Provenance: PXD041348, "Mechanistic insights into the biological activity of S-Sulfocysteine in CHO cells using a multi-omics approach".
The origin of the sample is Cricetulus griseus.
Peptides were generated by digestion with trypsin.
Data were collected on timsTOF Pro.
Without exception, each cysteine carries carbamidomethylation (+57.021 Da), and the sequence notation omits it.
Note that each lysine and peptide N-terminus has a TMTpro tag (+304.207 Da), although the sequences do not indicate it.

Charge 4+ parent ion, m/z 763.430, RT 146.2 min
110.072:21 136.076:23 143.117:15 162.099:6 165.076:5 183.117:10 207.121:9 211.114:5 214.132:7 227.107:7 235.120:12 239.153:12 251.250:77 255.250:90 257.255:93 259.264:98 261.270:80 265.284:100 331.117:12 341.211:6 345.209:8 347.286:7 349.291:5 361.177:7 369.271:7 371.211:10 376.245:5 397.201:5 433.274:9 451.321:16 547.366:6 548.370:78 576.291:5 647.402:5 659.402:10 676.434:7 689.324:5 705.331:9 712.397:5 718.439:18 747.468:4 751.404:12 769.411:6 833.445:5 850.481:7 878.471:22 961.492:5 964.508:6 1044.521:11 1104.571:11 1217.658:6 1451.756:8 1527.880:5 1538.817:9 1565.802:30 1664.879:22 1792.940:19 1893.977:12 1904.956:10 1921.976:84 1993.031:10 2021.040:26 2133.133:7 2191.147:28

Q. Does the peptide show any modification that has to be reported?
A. No modification to report.

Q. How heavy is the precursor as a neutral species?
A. It is 3049.691 Da, since (m/z − 1.00728) × 4 gives that value.

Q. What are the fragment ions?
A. 451.321: y1; 548.370: y2; 676.434: y3; 747.468: y4; 433.274: b1; 647.402: b3; 718.439: b4; 878.471: b5; 1104.571: b7; 1217.658: b8; 1451.756: b10; 1565.802: b11; 1664.879: b12; 1792.940: b13; 1921.976: b14; 961.492: b14²⁺; 2021.040: b15; 2191.147: b17; 659.402: y3-NH3; 1904.956: b14-NH3; 850.481: a5; 1893.977: a14; 576.291: internal PHNVQ; 705.331: internal PHNVQE; 110.072: imm(H)

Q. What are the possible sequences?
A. QLTACPELPHNVQEVLGLAQPK 99%

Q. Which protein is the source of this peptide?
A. TBC1 domain family member 17 (I79_019298, G3I717), residues 603 to 624; the same sequence is also encoded elsewhere (other genes: 2).

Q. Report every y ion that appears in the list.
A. y1, y2, y3 and y4.